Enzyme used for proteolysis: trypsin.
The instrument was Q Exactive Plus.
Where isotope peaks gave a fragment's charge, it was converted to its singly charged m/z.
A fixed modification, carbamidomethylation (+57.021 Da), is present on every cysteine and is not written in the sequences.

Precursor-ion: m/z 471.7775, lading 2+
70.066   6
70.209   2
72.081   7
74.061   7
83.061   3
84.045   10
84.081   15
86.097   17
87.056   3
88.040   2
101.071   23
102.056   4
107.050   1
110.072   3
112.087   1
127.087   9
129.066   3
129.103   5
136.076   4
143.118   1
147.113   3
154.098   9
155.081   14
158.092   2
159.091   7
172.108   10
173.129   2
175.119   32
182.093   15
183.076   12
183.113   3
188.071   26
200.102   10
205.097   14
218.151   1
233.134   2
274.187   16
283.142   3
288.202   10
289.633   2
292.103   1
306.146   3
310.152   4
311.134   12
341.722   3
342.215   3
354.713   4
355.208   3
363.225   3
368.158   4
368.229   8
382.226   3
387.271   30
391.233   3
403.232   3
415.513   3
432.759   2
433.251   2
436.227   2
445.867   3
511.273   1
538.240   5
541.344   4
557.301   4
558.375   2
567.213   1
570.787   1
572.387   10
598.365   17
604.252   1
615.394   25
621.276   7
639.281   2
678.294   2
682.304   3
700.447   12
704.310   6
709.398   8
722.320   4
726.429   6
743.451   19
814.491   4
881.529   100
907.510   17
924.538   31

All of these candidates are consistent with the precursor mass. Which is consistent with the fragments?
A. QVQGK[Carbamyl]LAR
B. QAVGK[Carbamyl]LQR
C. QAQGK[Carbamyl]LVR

QAQGK[Carbamyl]LVR, option C. b and y ions that find a matching peak: 2 for A, 4 for B and 8 for C.

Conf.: strong, 90%
Matched peaks: 175.119 (y1), 274.187 (y2), 387.271 (y3), 558.375 (y4), 615.394 (y5), 743.451 (y6), 814.491 (y7), 200.102 (b2), 158.092 (y1-NH3), 541.344 (y4-NH3), 598.365 (y5-NH3), 726.429 (y6-NH3), 182.093 (b2-H2O), 183.076 (b2-NH3), 310.152 (b3-H2O), 311.134 (b3-NH3), 368.158 (b4-NH3), 101.071 (a1), 172.108 (a2), 342.215 (internal-GK[Carbamyl]L), 72.081 (immonium V), 84.045 (immonium Q-NH3), 86.097 (immonium L/I), 112.087 (immonium R-NH3)